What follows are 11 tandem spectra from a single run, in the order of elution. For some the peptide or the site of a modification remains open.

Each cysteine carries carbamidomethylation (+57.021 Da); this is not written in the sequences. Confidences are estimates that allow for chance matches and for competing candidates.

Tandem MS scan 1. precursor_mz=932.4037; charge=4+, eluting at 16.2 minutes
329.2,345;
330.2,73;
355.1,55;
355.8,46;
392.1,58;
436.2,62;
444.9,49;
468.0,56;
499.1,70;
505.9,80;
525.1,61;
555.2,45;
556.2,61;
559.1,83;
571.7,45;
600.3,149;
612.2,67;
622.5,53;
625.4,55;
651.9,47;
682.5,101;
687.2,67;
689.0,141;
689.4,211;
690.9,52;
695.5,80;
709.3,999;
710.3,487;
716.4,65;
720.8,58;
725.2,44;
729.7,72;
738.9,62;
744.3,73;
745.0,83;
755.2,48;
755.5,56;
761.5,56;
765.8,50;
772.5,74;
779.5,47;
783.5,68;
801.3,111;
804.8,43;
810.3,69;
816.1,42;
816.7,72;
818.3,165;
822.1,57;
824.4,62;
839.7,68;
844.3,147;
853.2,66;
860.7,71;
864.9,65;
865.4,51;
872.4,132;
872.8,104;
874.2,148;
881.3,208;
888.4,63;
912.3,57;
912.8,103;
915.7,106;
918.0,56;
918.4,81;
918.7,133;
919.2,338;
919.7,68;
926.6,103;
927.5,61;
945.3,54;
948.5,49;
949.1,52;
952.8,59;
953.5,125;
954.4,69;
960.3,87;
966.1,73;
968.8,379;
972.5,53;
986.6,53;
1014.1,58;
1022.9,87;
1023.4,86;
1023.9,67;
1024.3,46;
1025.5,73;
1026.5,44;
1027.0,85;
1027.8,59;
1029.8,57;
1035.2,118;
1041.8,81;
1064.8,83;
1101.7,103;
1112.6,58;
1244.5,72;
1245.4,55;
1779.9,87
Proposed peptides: not identified
Measured neutral mass: 3725.586 Da

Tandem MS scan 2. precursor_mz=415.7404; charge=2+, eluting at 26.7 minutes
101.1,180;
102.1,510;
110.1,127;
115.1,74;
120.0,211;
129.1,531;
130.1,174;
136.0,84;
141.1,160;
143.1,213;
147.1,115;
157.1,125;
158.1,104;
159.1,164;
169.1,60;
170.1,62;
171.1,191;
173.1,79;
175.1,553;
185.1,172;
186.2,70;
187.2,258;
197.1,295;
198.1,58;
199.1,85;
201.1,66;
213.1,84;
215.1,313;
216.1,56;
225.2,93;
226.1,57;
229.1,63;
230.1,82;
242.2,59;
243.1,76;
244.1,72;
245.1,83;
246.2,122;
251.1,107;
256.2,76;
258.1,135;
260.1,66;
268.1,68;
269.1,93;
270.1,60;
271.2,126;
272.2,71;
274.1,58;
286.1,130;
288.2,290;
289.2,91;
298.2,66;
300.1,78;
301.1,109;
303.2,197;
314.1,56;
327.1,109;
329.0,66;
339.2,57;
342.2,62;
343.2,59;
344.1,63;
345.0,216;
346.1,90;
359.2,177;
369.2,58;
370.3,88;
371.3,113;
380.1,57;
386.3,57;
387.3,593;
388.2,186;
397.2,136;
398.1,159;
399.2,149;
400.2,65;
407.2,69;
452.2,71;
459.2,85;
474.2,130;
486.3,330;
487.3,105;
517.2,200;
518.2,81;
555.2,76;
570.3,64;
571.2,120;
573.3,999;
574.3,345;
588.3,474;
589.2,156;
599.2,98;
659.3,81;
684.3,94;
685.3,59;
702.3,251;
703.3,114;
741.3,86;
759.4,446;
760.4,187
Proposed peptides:
* AGESVVLR [near certain]
Calculated mass: 829.4658 Da
Precursor mass error: +0.6 ppm
Measured neutral mass: 829.466 Da
Peak annotations:
* 101.1 = a2
* 129.1 = b2
* 157.1 = y1-H2O
* 175.1 = y1
* 230.1 = a3
* 258.1 = b3
* 271.2 = y2-NH3
* 288.2 = y2
* 327.1 = b4-H2O
* 370.3 = y3-NH3
* 387.3 = y3
* 388.2 = y3 M+1
* 486.3 = y4
* 487.3 = y4 M+1
* 573.3 = y5
* 574.3 = y5 M+1
* 702.3 = y6
* 703.3 = y6 M+1
* 759.4 = y7
* 760.4 = y7 M+1

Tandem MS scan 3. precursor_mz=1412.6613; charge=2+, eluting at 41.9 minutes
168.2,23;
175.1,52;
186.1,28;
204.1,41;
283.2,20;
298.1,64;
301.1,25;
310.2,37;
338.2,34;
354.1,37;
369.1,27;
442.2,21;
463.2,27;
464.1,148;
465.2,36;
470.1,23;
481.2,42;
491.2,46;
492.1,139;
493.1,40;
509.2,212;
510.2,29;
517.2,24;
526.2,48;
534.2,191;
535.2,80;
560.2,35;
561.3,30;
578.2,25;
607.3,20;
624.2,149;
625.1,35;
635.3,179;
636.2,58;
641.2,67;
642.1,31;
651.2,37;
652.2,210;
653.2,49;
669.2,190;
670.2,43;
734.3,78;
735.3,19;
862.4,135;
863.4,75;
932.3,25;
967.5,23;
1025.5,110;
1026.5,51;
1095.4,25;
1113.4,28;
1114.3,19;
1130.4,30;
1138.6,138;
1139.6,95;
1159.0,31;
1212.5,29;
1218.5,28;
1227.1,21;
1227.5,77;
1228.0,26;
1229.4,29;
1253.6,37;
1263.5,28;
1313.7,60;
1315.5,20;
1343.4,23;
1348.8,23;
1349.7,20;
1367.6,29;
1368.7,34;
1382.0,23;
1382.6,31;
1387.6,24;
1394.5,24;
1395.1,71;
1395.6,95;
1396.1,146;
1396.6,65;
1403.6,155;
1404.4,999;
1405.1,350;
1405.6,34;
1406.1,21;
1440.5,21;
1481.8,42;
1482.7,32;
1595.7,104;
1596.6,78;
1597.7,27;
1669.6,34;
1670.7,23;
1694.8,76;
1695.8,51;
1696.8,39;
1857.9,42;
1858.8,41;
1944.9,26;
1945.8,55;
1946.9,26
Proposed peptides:
* QATAHCPNSYVNNNDIYQVTPVYR [near certain]
Calculated mass: 2823.3035 Da
Precursor mass error: +1.6 ppm
Measured neutral mass: 2823.308 Da
Peak annotations:
* 175.1 = y1
* 283.2 = b3-H2O
* 301.1 = b3
* 338.2 = y2
* 354.1 = b4-H2O
* 481.2 = a5
* 491.2 = b5-H2O
* 492.1 = b5-NH3
* 493.1 = b5-NH3 M+1
* 509.2 = b5
* 510.2 = b5 M+1
* 517.2 = y4-NH3
* 534.2 = y4
* 535.2 = y4 M+1
* 635.3 = y5
* 636.2 = y5 M+1
* 641.2 = a6
* 651.2 = b6-H2O
* 652.2 = b6-NH3
* 653.2 = b6-NH3 M+1
* 669.2 = b6
* 670.2 = b6 M+1
* 734.3 = y6
* 735.3 = y6 M+1
* 862.4 = y7 or b8-H2O
* 967.5 = b9
* 1025.5 = y8
* 1026.5 = y8 M+1
* 1113.4 = b10-NH3
* 1114.3 = b10-NH3 M+1
* 1130.4 = b10
* 1138.6 = y9
* 1139.6 = y9 M+1
* 1212.5 = b11-NH3
* 1227.1 = y20^2
* 1229.4 = b11
* 1253.6 = y10
* 1315.5 = a12
* 1343.4 = b12
* 1367.6 = y11
* 1403.6 = p-H2O^2
* 1404.4 = p-NH3^2
* 1440.5 = b13-NH3
* 1481.8 = y12
* 1482.7 = y12 M+1
* 1595.7 = y13
* 1596.6 = y13 M+1
* 1669.6 = b15-NH3
* 1670.7 = b15-NH3 M+1
* 1694.8 = y14
* 1695.8 = y14 M+1
* 1857.9 = y15
* 1858.8 = y15 M+1
* 1944.9 = y16
* 1945.8 = b17-NH3
* 1946.9 = b17-NH3 M+1

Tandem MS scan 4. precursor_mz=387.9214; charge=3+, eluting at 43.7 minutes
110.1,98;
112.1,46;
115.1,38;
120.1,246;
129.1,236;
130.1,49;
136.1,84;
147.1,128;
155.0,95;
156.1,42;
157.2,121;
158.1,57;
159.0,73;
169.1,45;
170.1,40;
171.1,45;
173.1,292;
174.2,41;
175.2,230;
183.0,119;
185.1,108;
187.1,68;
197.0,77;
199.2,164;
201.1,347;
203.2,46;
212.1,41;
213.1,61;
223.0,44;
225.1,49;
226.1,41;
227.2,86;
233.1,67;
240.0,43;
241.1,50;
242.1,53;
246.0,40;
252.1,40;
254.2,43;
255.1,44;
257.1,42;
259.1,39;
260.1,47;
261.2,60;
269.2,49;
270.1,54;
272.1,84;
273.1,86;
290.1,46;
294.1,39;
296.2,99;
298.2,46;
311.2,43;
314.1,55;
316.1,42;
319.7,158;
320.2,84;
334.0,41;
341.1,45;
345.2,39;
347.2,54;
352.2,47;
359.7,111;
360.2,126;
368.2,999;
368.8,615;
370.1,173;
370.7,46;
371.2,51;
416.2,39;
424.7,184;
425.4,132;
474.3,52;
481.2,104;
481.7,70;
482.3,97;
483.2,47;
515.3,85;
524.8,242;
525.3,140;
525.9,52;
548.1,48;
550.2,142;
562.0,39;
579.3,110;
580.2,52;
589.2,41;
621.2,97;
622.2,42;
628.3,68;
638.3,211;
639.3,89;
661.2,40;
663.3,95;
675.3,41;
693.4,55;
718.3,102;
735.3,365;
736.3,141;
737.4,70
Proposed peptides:
* LSILPPLRPR [near certain]
Calculated mass: 1160.7394 Da
Precursor mass error: +2.6 ppm
Measured neutral mass: 1160.742 Da
Peak annotations:
* 157.2 = y1-H2O
* 173.1 = a2
* 175.2 = y1
* 183.0 = b2-H2O
* 201.1 = b2
* 272.1 = y2
* 296.2 = b3-H2O
* 319.7 = y5^2
* 368.2 = y6^2 or b7^2
* 424.7 = y7^2
* 481.2 = y8^2
* 524.8 = y9^2
* 621.2 = b6
* 622.2 = b6 M+1
* 638.3 = y5
* 639.3 = y5 M+1
* 735.3 = y6
* 736.3 = y6 M+1

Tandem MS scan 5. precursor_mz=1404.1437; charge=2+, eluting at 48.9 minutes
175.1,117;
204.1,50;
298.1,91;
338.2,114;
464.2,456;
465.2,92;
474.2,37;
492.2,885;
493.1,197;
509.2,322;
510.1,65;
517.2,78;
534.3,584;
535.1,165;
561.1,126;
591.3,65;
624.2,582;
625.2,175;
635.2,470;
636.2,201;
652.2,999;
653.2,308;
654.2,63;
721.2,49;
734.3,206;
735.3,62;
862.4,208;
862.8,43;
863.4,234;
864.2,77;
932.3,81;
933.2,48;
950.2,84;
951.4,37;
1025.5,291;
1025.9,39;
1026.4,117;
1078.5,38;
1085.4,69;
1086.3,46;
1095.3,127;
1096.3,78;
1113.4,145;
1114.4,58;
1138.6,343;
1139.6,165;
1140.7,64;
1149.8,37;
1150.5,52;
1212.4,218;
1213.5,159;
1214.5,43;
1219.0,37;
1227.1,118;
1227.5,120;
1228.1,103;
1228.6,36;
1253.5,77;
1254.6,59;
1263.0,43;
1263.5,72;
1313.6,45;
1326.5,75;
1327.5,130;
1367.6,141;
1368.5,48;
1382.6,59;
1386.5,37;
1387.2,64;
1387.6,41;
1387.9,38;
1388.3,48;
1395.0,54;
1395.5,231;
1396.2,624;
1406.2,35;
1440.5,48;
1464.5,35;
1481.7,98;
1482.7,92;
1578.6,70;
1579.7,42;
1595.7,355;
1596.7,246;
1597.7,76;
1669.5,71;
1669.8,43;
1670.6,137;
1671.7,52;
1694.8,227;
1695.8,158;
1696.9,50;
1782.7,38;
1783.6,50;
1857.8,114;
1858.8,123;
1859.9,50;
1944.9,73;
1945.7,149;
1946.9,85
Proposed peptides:
* (-17.03)-QATAHCPNSYVNNNDIYQVTPVYR [near certain]
Calculated mass: 2806.2769 Da
Precursor mass error: -1.5 ppm
Measured neutral mass: 2806.273 Da
Peak annotations:
* 175.1 = y1
* 338.2 = y2
* 464.2 = a5
* 474.2 = b5-H2O
* 492.2 = b5
* 493.1 = b5 M+1
* 517.2 = y4-NH3
* 534.3 = y4
* 535.1 = y4 M+1
* 624.2 = a6
* 635.2 = y5
* 636.2 = y5 M+1
* 652.2 = b6
* 653.2 = b6 M+1
* 721.2 = a7
* 734.3 = y6
* 735.3 = y6 M+1
* 862.4 = y7
* 863.4 = b8
* 864.2 = b8 M+1
* 932.3 = b9-H2O
* 950.2 = b9
* 951.4 = b9 M+1
* 1025.5 = y8
* 1078.5 = y18^2
* 1085.4 = a10
* 1095.3 = b10-H2O
* 1113.4 = b10
* 1114.4 = b10 M+1
* 1138.6 = y9
* 1139.6 = y9 M+1
* 1212.4 = b11
* 1213.5 = b11 M+1
* 1227.5 = y20^2
* 1253.5 = y10
* 1254.6 = y10 M+1
* 1326.5 = b12
* 1367.6 = y11
* 1368.5 = y11 M+1
* 1395.0 = p-H2O^2
* 1440.5 = b13
* 1481.7 = y12
* 1482.7 = y12 M+1
* 1578.6 = y13-NH3
* 1579.7 = y13-NH3 M+1
* 1595.7 = y13
* 1596.7 = y13 M+1
* 1669.5 = b15
* 1694.8 = y14
* 1695.8 = y14 M+1
* 1782.7 = b16
* 1783.6 = b16 M+1
* 1857.8 = y15
* 1858.8 = y15 M+1
* 1944.9 = y16
* 1945.7 = b17
* 1946.9 = b17 M+1

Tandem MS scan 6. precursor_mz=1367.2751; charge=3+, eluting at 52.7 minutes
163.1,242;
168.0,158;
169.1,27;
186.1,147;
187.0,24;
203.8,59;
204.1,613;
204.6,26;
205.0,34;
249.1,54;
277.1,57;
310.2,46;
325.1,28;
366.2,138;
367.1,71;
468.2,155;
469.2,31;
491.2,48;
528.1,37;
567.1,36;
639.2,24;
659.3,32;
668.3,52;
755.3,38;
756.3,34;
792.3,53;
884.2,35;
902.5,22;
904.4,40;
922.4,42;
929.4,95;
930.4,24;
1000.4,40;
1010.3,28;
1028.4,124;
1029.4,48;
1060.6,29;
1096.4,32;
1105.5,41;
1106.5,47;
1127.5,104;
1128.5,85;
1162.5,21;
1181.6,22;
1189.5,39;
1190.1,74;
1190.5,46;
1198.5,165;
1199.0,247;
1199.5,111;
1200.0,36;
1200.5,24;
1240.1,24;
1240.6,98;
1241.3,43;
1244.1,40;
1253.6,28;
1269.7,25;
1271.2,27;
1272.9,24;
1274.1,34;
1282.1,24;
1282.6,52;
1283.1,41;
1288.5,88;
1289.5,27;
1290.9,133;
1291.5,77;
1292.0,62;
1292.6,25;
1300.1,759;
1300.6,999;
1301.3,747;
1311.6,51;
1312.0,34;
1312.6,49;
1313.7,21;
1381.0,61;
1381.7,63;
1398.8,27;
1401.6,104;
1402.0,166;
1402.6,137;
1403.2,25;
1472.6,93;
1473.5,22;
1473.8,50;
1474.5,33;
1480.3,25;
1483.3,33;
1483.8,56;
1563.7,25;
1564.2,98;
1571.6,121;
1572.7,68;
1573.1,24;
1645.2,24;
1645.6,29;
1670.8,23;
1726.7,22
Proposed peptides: none found
Measured neutral mass: 4098.803 Da

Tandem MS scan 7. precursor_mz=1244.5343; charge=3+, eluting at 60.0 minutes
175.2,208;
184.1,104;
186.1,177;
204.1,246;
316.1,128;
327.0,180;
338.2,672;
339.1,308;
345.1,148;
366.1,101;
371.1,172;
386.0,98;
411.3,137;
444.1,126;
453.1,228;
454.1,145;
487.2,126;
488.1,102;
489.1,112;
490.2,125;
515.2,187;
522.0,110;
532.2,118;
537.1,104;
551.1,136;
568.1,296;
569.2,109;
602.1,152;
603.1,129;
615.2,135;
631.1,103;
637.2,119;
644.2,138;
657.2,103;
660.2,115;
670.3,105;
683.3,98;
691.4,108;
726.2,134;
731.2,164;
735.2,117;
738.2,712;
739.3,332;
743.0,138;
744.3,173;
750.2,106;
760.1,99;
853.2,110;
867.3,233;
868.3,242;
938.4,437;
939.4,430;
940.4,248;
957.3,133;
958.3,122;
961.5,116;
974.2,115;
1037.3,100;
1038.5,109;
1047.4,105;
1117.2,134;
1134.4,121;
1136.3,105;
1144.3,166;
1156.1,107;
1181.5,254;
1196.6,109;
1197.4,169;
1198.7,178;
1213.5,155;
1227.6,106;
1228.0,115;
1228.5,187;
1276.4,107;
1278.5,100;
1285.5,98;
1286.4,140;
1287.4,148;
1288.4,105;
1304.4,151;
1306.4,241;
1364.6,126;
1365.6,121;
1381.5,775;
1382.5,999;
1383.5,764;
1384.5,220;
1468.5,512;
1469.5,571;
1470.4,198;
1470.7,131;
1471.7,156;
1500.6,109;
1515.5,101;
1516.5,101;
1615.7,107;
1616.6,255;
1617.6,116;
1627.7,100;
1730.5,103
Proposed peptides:
* GLPNDCQQCACPLISSSNNFSPSCVAEGLDDYR [near certain]
Calculated mass: 3730.5756 Da
Precursor mass error: +1.5 ppm
Measured neutral mass: 3730.581 Da
Peak annotations:
* 175.2 = y1
* 338.2 = y2
* 453.1 = y3
* 551.1 = y4-NH3
* 568.1 = y4
* 569.2 = y4 M+1
* 657.2 = b6
* 691.4 = y12^2
* 738.2 = y6
* 739.3 = y6 M+1
* 867.3 = y7
* 938.4 = y8
* 1037.3 = y9
* 1144.3 = b10
* 1197.4 = y10
* 1276.4 = a11
* 1286.4 = b11-H2O
* 1304.4 = b11
* 1381.5 = y12
* 1468.5 = y13
* 1469.5 = y13 M+1
* 1615.7 = y14
* 1627.7 = b14

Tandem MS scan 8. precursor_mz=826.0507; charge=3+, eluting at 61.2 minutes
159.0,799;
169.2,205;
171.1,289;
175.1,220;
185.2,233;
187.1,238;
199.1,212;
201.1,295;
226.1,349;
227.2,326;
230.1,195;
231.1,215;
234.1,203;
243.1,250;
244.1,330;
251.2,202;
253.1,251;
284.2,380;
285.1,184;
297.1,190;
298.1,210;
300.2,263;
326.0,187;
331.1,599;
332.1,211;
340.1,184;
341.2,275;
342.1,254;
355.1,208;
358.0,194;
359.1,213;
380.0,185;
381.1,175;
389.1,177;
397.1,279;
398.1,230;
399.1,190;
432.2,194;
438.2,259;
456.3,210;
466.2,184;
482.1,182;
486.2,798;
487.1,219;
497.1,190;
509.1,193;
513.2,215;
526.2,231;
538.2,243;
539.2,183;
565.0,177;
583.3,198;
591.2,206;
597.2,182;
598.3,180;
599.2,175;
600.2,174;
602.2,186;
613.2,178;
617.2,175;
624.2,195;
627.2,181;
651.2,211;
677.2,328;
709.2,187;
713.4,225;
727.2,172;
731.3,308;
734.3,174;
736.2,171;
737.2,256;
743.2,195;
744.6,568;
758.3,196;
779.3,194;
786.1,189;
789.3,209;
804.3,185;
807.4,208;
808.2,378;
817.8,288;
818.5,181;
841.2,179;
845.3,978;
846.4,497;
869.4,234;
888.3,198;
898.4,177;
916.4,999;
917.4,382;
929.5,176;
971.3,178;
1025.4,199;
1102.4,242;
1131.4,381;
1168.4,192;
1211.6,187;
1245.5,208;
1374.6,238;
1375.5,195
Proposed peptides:
* APGAPDPAPGGWGWGWAGGGGWAGGAR [near certain]
Calculated mass: 2475.1257 Da
Precursor mass error: +1.8 ppm
Measured neutral mass: 2475.130 Da
Peak annotations:
* 159.0 = W immonium
* 175.1 = y1
* 226.1 = b3
* 297.1 = b4
* 617.2 = y6
* 677.2 = b8
* 731.3 = y8
* 807.4 = b17-H2O^2
* 845.3 = y10
* 846.4 = y10 M+1
* 888.3 = b11
* 898.4 = y11-H2O
* 916.4 = y11
* 917.4 = y11 M+1
* 1102.4 = y12
* 1131.4 = b13
* 1374.6 = b15
* 1375.5 = b15 M+1

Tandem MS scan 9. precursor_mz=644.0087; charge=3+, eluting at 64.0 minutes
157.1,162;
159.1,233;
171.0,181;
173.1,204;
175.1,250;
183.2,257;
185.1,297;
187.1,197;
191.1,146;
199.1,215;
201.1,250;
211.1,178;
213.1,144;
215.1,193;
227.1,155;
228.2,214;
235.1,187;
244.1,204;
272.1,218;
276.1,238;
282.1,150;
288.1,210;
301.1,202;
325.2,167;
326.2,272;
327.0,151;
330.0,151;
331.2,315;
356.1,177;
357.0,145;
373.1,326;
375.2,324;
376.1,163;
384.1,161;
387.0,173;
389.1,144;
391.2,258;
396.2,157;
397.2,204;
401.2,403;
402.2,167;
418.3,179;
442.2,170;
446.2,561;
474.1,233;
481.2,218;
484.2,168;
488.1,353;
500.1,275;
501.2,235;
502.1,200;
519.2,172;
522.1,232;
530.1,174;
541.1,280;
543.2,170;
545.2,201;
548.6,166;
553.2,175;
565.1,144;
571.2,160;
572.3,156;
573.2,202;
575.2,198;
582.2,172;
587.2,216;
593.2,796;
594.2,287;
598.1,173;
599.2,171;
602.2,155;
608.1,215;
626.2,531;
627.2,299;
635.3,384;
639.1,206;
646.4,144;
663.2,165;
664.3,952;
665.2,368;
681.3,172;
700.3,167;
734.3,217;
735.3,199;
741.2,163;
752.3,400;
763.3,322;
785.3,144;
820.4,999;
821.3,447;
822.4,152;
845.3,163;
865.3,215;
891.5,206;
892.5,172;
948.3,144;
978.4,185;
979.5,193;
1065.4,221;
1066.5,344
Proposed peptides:
* EAAFVYAISSAGVAFAVTR [near certain]
Calculated mass: 1928.9996 Da
Precursor mass error: +2.4 ppm
Measured neutral mass: 1929.004 Da
Peak annotations:
* 157.1 = y1-H2O
* 175.1 = y1
* 201.1 = b2
* 244.1 = a3
* 272.1 = b3
* 276.1 = y2
* 375.2 = y3
* 446.2 = y4
* 500.1 = b5-H2O
* 575.2 = y5-H2O or b12-H2O^2
* 593.2 = y5
* 594.2 = y5 M+1
* 663.2 = b6-H2O
* 664.3 = y6
* 665.2 = y6 M+1
* 681.3 = b6
* 752.3 = b7
* 763.3 = y7
* 820.4 = y8
* 821.3 = y8 M+1
* 865.3 = b8
* 891.5 = y9
* 978.4 = y10

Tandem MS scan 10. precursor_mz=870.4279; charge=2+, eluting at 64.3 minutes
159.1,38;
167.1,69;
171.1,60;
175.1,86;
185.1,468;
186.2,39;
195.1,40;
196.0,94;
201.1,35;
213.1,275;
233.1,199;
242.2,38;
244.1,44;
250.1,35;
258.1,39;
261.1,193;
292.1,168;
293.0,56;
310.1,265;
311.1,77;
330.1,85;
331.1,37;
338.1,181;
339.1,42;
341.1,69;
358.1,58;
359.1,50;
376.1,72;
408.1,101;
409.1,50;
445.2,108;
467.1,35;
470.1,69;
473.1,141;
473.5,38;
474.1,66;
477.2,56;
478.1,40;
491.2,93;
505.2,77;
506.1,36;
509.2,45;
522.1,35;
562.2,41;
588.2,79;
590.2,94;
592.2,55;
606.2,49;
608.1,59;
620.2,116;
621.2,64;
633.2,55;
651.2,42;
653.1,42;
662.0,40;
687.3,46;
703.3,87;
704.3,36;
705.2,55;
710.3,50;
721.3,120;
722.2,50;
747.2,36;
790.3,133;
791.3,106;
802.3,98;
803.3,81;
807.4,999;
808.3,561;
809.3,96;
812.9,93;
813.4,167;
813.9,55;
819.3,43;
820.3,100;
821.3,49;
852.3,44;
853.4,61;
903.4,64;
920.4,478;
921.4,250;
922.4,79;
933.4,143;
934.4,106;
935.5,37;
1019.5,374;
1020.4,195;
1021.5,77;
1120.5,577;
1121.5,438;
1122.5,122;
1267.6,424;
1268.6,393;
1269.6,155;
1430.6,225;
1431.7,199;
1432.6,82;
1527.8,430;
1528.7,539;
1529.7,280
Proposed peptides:
* DPPYFTVLPGWEYR [near certain]
Calculated mass: 1738.8355 Da
Precursor mass error: +3.3 ppm
Measured neutral mass: 1738.841 Da
Peak annotations:
* 159.1 = W immonium
* 175.1 = y1
* 185.1 = a2
* 195.1 = b2-H2O
* 196.0 = b2-NH3
* 213.1 = b2
* 292.1 = b3-H2O
* 310.1 = b3
* 338.1 = y2
* 445.2 = a4
* 467.1 = y3
* 473.1 = b4
* 592.2 = a5
* 620.2 = b5
* 653.1 = y4
* 703.3 = b6-H2O
* 710.3 = y5
* 721.3 = b6
* 722.2 = b6 M+1
* 790.3 = y6-NH3
* 802.3 = b7-H2O
* 807.4 = y6
* 808.3 = y6 M+1
* 812.9 = y13^2
* 820.3 = b7
* 821.3 = b7 M+1
* 903.4 = y7-NH3
* 920.4 = y7
* 921.4 = y7 M+1
* 933.4 = b8
* 934.4 = b8 M+1
* 1019.5 = y8
* 1020.4 = y8 M+1
* 1120.5 = y9
* 1121.5 = y9 M+1
* 1267.6 = y10
* 1268.6 = y10 M+1
* 1430.6 = y11
* 1431.7 = y11 M+1
* 1527.8 = y12

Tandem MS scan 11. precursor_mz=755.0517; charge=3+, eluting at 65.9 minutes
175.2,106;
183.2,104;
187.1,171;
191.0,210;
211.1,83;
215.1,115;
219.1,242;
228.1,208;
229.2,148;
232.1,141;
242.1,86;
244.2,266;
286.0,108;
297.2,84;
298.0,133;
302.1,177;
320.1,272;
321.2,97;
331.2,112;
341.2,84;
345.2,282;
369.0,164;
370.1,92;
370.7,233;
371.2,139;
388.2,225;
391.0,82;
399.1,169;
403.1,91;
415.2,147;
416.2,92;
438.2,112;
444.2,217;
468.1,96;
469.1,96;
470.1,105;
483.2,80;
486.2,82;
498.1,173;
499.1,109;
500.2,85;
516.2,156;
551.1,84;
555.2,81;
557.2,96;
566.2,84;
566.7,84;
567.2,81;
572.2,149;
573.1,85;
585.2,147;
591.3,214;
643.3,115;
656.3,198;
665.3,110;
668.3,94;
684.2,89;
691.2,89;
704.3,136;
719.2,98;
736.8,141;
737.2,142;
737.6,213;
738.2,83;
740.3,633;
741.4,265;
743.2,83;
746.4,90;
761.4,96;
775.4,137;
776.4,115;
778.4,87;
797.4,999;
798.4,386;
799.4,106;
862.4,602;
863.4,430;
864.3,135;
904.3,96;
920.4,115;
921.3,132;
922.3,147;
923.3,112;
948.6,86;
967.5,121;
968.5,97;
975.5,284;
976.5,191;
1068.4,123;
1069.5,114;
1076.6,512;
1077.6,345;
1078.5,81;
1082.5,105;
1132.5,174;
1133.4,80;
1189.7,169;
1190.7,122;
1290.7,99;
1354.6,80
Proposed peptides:
* LGADSQFSDFLDGLGPAQLVGR [near certain]
Calculated mass: 2262.1281 Da
Precursor mass error: +2.3 ppm
Measured neutral mass: 2262.133 Da
Peak annotations:
* 175.2 = y1
* 232.1 = y2
* 242.1 = b3
* 331.2 = y3
* 444.2 = y4 or b5
* 555.2 = b6-NH3 or y5-NH3
* 572.2 = y5 or b6
* 591.3 = b11^2
* 643.3 = y6
* 719.2 = b7
* 740.3 = y7
* 741.4 = y7 M+1
* 797.4 = y8
* 798.4 = y8 M+1
* 904.3 = b9-NH3
* 921.3 = b9
* 967.5 = y10
* 1068.4 = b10
* 1082.5 = y11

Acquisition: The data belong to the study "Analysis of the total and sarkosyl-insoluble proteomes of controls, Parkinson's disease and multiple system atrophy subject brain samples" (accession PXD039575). Source species: Homo sapiens. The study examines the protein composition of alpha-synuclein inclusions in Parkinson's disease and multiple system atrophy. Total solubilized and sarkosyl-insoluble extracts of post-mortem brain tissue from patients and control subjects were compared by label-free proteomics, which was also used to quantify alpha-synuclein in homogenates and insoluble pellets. Sample conditions: material: post-mortem brain tissue. The proteins were cleaved with trypsin. The fragmentation method was HCD, and the measurements were made on Orbitrap Fusion Lumos. The fragment scans are low resolution (about ±0.5 m/z).